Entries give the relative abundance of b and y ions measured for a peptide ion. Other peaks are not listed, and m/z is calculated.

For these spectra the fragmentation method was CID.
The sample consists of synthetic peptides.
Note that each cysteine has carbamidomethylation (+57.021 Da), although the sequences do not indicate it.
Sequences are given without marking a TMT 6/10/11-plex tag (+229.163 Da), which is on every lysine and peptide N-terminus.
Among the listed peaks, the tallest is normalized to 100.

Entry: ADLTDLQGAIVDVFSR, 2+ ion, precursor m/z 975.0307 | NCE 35
    301.207=5 = b1
    409.219=3 = y3
    416.234=42 = b2
    508.288=56 = y4
    529.318=9 = b3
    623.315=9 = y5
    630.366=11 = b4
    660.351=2 = y12(2+)
    710.875=1 = y13(2+)
    722.383=7 = y6
    745.393=100 = b5
    767.417=1 = y14(2+)
    835.467=7 = y7
    858.477=19 = b6
    906.504=7 = y8
    963.526=17 = y9
    986.536=11 = b7
    1043.557=3 = b8
    1091.584=9 = y10
    1114.594=18 = b9
    1204.668=76 = y11
    1227.678=9 = b10
    1319.695=9 = y12
    1326.747=8 = b11
    1420.743=9 = y13
    1441.774=32 = b12
    1533.827=22 = y14
    1540.842=4 = b13
    1648.854=5 = y15
    1687.910=1 = b14
    1774.943=2 = b15

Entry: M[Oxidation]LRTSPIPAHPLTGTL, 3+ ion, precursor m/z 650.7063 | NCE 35
    374.223=2 = b4(2+)
    490.290=5 = b2
    510.298=2 = y10(2+)
    558.824=2 = y11(2+)
    601.356=96 = y6
    606.852=13 = b9(2+)
    675.382=100 = b10(2+)
    723.908=2 = b11(2+)
    738.414=1 = y7
    780.450=17 = b12(2+)
    859.485=2 = b14(2+)
    906.504=5 = y9
    1044.607=1 = b7
    1212.697=2 = b9

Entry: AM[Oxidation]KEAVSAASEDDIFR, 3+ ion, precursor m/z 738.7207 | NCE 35
    435.271=60 = y3
    467.775=20 = b4(2+)
    503.294=20 = b5(2+)
    550.298=60 = y4
    552.828=40 = b6(2+)
    596.344=20 = b7(2+)
    631.863=40 = b8(2+)
    667.381=40 = b9(2+)
    710.897=60 = b10(2+)
    832.932=80 = b12(2+)
    881.400=20 = y7
    890.445=100 = b13(2+)
    946.987=20 = b14(2+)
    1020.522=40 = b15(2+)
    1110.506=40 = y10

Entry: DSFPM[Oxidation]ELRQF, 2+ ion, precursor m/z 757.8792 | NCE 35
    345.197=23 = b1
    432.229=8 = b2
    563.330=38 = y4
    579.298=38 = b3
    611.310=31 = b8(2+)
    675.340=100 = b9(2+)
    676.350=31 = b4
    936.461=15 = y7
    952.428=23 = b6
    1170.561=15 = y9

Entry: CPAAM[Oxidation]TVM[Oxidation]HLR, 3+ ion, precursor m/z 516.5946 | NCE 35
    175.119=5 = y1
    286.652=1 = y4(2+)
    288.203=3 = y2
    336.187=1 = y5(2+)
    386.710=2 = y6(2+)
    390.201=3 = b1
    425.262=6 = y3
    460.228=4 = y7(2+)
    487.254=3 = b2
    495.747=100 = y8(2+)
    558.291=7 = b3
    572.297=9 = y4
    579.792=1 = y10(2+)
    629.328=9 = b4
    630.790=6 = b9(2+)
    671.366=3 = y5
    687.333=9 = b10(2+)
    772.413=4 = y6
    776.363=2 = b5
    877.411=2 = b6